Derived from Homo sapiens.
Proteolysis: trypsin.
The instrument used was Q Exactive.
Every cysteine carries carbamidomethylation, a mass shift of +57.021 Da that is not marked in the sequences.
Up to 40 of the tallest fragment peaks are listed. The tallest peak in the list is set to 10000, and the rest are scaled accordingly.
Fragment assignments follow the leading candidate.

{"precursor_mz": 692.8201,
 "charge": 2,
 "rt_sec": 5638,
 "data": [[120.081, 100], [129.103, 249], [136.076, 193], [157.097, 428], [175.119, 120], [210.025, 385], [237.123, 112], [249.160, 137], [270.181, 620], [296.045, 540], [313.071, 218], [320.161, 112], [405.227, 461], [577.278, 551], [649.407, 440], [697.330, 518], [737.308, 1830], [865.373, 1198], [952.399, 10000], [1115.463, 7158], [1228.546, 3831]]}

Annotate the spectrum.
y1 +R at 175.119, y3 +VM at 405.227, y5 +GD at 577.278, y6 +C at 737.308, y8 +SQ at 952.399, y9 +Y at 1115.463, y10 +L at 1228.546, b1 +[Carbamyl]-I at 157.097, b2 +L at 270.181, a1 at 129.103, imm(Y) at 136.076

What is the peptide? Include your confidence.
[Carbamyl]-ILYSQCGDVMR, 85%

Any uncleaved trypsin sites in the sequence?
None were missed.

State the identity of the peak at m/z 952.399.
Ion y8 is the peak at m/z 952.399: the last 8 residues (SQCGDVMR), charge 1+.

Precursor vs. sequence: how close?
That is an error of -1.3 ppm, since the calculated m/z is 692.8210.

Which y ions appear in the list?
y1, y3, y5, y6, y8, y9 and y10.